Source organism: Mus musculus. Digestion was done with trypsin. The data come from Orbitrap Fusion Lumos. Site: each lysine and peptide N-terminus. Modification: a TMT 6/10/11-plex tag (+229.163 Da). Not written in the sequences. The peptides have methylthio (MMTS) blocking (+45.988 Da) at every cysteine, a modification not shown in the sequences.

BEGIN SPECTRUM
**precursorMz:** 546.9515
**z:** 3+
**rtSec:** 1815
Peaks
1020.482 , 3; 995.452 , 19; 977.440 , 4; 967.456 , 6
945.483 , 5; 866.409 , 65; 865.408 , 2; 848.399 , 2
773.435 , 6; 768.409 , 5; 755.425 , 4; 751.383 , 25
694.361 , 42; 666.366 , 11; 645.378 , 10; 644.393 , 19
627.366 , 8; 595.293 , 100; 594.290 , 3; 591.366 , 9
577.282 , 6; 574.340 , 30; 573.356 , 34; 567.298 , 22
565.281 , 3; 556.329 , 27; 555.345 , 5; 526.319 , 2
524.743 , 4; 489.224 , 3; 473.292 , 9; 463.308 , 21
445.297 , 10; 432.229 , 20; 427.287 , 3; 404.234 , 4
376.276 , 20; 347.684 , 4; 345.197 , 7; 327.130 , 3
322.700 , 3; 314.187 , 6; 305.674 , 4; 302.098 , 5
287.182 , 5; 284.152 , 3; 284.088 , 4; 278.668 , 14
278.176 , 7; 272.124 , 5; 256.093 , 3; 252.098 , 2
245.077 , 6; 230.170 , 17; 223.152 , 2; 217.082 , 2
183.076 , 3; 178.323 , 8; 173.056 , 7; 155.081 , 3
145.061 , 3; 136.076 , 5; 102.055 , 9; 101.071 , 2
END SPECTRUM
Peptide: no reliable match
Observed mass: 1637.833 Da